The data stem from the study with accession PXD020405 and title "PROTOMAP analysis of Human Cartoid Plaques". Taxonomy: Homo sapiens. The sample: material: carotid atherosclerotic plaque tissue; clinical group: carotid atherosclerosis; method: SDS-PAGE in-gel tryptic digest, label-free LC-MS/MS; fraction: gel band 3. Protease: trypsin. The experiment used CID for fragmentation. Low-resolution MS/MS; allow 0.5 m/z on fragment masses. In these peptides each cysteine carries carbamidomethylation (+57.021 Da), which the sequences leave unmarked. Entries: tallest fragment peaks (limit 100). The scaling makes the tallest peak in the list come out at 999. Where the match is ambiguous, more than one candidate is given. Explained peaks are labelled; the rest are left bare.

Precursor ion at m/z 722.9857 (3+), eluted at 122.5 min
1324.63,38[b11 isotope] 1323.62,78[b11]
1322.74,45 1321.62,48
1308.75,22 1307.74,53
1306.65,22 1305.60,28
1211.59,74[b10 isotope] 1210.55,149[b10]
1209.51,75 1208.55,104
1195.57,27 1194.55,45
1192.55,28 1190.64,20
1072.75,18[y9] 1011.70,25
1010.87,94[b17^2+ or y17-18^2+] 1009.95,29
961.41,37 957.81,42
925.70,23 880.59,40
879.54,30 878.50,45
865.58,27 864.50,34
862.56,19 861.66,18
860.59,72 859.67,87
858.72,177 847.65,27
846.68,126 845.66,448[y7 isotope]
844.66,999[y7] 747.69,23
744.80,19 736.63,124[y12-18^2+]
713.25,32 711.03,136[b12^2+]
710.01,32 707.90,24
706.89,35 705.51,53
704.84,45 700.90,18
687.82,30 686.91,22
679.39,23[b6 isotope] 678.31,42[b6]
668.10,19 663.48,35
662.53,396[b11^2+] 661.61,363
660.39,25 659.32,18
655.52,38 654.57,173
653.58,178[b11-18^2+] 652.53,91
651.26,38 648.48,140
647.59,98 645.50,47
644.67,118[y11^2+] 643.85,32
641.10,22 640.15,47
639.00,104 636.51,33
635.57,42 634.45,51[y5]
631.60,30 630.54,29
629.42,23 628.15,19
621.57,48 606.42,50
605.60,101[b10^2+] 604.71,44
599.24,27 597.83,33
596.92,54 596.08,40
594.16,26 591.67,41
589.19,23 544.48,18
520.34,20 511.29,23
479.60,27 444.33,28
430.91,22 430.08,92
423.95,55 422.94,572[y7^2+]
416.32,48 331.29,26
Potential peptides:
  ECDTDGW[+15.9949]TNDIPICEVVK [70%]
  none of these [30%]
Observed mass: 2165.935 Da